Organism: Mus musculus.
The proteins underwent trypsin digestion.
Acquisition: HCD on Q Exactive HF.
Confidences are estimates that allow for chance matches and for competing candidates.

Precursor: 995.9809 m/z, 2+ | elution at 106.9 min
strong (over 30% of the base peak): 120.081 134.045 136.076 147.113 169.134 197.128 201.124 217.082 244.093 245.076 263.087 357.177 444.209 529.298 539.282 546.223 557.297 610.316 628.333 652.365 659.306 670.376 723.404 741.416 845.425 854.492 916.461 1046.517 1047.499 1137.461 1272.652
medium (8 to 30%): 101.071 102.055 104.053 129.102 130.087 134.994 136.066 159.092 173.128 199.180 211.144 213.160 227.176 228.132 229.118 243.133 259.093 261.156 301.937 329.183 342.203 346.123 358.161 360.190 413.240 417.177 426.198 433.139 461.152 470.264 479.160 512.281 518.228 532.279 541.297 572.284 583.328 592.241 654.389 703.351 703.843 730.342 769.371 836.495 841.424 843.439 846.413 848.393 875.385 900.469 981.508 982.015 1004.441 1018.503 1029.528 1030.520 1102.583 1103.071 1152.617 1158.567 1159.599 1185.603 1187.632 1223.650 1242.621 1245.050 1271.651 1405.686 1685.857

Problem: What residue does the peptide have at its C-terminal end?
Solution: Aspartate, D.

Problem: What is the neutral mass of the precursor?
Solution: Take the m/z, subtract 1.00728, multiply what remains by 2, and you get 1989.947 Da.

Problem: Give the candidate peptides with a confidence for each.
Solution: SLQDIIAILGMDELSEED
Certainty: high

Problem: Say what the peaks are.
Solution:
b7 741.416
y2-H2O 245.076
b4 444.209
b5 557.297
y10 1137.461
b8 854.492
b7-H2O 723.404
b5-H2O 539.282
b6 670.376
b2 201.124
internal LQD 357.177
b6-H2O 652.365
y1 134.045
a5 529.298
y2 263.087
internal DEL 358.161
imm. M 104.053
b3 329.183
imm. Q 101.071
internal DII 342.203
internal SEE 346.123
y4 479.160
internal DIIA 413.240
b4-H2O 426.198
imm. E 102.055
internal LQDI 470.264
a2 173.128
b8-H2O 836.495
internal GMDE 433.139
internal LGMD 417.177
y4-H2O 461.152
y5 592.241

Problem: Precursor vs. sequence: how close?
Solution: The expected m/z is 995.9799, making the error +1.0 ppm.

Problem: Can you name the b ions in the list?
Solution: b2, b3, b4, b5, b6, b7 and b8.

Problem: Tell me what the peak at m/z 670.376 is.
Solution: The peak at m/z 670.376 belongs to b6, i.e. the first 6 residues (SLQDII), charge 1+.